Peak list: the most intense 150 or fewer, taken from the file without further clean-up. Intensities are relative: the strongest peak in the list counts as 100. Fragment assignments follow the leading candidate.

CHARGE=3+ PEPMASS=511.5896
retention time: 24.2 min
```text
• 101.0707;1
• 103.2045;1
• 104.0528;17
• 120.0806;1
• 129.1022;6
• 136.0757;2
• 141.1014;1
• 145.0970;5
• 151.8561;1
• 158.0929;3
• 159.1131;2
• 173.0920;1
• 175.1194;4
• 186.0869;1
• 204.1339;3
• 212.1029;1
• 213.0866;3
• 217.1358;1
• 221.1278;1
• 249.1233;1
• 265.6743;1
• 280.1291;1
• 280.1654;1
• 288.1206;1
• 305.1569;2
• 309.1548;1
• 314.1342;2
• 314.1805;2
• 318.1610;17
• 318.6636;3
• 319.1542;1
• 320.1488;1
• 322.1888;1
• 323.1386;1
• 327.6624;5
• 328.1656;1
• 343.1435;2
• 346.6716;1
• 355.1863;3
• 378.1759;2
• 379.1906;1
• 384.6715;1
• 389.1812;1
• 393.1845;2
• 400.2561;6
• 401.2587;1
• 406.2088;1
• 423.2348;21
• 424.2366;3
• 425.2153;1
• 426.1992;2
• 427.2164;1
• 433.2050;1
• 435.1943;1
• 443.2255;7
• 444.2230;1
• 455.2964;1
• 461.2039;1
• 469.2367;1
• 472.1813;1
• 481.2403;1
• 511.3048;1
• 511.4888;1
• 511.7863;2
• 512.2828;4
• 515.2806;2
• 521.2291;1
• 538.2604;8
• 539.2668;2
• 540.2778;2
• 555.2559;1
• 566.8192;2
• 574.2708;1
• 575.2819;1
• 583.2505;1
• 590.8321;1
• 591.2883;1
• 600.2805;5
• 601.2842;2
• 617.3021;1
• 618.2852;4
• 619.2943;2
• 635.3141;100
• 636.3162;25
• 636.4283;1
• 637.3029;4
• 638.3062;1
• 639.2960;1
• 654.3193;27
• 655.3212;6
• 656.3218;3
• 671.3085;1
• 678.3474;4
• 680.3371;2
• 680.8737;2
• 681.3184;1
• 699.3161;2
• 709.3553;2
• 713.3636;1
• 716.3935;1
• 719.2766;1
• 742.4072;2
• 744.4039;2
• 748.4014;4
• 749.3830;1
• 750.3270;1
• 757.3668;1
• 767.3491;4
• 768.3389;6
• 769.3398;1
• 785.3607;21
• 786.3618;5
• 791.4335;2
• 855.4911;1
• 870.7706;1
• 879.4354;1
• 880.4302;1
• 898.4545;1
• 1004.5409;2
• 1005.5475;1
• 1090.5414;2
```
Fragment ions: y1+ +R at 175.1194, y2+ +F at 322.1888, y3+ +T at 423.2348, y4+ +D at 538.2604, y5+ +P at 635.3141, y5++ at 318.1610, y6+ +L at 748.4014, y7+ +M at 879.4354, y9+ +PN at 1090.5414, b2+ +NA at 186.0869, b3+ +K at 314.1805, b4+ +E at 443.2255, b5+ +P at 540.2778, b6+ +N at 654.3193, b6++ at 327.6624, b7+ +M at 785.3607, b7++ at 393.1845, b8+ +L at 898.4545, y2-NH3+ at 305.1569, y3-NH3+ at 406.2088, y4-NH3+ at 521.2291, y5-H2O+ at 617.3021, y5-NH3+ at 618.2852, y5-H2O++ at 309.1548, b4-H2O+ at 425.2153, b4-NH3+ at 426.1992, b6-NH3+ at 637.3029, b6-NH3++ at 319.1542, b7-H2O+ at 767.3491, b7-NH3+ at 768.3389, b7-NH3++ at 384.6715, b12-NH3++ at 671.3085, a2+ at 158.0929, a5+ at 512.2828, a7+ at 757.3668, internal-PN at 212.1029, internal-PD at 213.0866, internal-TF-CO at 221.1278, internal-TF at 249.1233, internal-PDT at 314.1342, internal-PNM at 343.1435, internal-LPDT at 427.2164, internal-PDTF at 461.2039, internal-KEPN at 469.2367, imm(M) at 104.0528, imm(F) at 120.0806, y5++ iso1 at 318.6636, b6++ iso1 at 328.1656, y3+ iso1 at 424.2366, y4+ iso1 at 539.2668, y5-NH3+ iso1 at 619.2943, y5+ iso1 at 636.3162, b6-NH3+ iso1 at 638.3062, b6+ iso1 at 655.3212, b6+ iso2 at 656.3218, b7-NH3+ iso1 at 769.3398, b7+ iso1 at 786.3618
Possible peptides:
  NAKEPNMLPDTFR [very high, 99%]
PTMs: none
Molecular formula: C66H105N19O21S
Error: +1.1 ppm
Bonds covered: 11 of 12
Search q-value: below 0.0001
Source protein: Prepilin-type N-terminal cleavage/methylation domain-containing protein (Amuc_0563, B2UPC3)
Taxon: Akkermansia muciniphila
Measured neutral mass: 1531.747 Da
Order not fixed by the main ion series: N1-A2
Likely also present: TADLKGGVLYDPVGK/3 at m/z 511.62, with b2+ at 173.0920, y2+ at 204.1339, b3+ at 288.1206, y4+ at 400.2561, y5+ at 515.2806, y6+ at 678.3474, b8+ at 742.4072, y7+ at 791.4335, b9+ at 855.4911, y10+ at 1004.5409

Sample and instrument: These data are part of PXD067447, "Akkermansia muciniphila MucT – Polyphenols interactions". Sample origin: Akkermansia muciniphila ATCC BAA-835. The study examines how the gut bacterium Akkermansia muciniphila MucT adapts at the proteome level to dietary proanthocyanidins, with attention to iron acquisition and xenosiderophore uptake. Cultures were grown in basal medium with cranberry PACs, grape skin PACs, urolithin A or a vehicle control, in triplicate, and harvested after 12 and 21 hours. Experimental condition: strain: MucT (ATCC BAA-835); material: cells; medium: basal medium; treatment: vehicle control; time: 12 h. Proteolytic enzyme: trypsin. Fragmentation was carried out by HCD, with Orbitrap Exploris 480 as the instrument.